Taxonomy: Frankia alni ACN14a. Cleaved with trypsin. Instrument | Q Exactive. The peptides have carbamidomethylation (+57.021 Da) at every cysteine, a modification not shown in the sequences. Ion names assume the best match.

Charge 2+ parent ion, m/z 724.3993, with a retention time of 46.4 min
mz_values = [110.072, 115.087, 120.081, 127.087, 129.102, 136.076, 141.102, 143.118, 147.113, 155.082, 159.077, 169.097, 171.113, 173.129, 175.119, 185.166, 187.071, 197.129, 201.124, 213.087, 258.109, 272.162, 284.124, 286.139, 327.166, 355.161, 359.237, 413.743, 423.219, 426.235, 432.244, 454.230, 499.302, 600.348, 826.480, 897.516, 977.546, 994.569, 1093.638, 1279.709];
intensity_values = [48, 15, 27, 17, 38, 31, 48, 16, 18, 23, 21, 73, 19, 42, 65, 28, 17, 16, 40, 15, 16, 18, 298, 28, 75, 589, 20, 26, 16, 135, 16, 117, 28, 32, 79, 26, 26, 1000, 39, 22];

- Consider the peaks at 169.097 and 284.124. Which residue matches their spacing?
  Gap 115.027: aspartate (D), residue mass 115.027.

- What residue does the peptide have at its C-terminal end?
  Arginine (R)

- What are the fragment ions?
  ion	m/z
internal PG-28	127.087
a2	141.102
internal AV-28	143.118
internal PG	155.082
internal AD-28	159.077
b2	169.097
internal AV	171.113
y1	175.119
internal AD	187.071
internal VP	197.129
internal ADA	258.109
b3	284.124
internal DAV	286.139
a4	327.166
b4	355.161
y3	359.237
y8^2	413.743
a5	426.235
b5	454.230
y8	826.480
y9	897.516
y10-17	977.546
y10	994.569
y11	1093.638
y13	1279.709

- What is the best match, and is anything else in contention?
  PADAVPAPGAIEALR (prob. 99%)

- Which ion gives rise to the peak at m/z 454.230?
  mz=454.230; ion=b5; description=the first 5 residues (PADAV), charge 1+

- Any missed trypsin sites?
  No missed cleavages.